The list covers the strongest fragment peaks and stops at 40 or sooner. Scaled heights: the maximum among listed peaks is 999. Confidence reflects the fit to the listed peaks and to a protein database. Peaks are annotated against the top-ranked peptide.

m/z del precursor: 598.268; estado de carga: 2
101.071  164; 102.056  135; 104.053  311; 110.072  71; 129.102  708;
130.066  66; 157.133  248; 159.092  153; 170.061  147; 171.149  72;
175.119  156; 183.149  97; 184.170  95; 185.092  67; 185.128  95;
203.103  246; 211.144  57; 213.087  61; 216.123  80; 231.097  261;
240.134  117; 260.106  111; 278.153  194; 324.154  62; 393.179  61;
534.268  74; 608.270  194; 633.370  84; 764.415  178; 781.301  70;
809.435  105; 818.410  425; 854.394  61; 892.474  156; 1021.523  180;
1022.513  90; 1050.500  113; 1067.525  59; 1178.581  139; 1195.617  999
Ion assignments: 101.07 immonium Q; 102.06 immonium E; 104.05 immonium M; 129.10 y1-H2O; 203.10 a2; 213.09 b2-H2O; 231.10 b2; 278.15 y2; 393.18 y3; 608.27 y5; 818.41 y7; 854.39 b8-CH4SO
Peptide: TEM[Oxidation]PISQDMK (prob. 99%)
Modified residues: oxidation on M3
Elemental formula: C48H82N12O19S2
Source protein: CTP synthase (pyrG, P13242)
Species: Bacillus subtilis
Observed mass: 1194.521 Da
Order taken from the database: T1-E2, P4-I5, S6-Q7, M9-K10

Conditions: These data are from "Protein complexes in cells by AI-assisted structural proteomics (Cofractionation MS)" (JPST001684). Organism(s): Bacillus subtilis subsp. subtilis str. 168. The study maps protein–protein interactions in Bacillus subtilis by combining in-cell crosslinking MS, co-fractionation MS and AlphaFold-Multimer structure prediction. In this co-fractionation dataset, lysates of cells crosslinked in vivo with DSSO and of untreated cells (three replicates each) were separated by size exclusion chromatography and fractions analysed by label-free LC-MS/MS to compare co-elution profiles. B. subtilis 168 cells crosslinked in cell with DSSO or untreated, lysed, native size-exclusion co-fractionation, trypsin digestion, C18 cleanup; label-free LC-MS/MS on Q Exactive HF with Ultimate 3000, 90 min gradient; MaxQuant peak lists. The sample: strain: 168. The proteins had been digested by trypsin.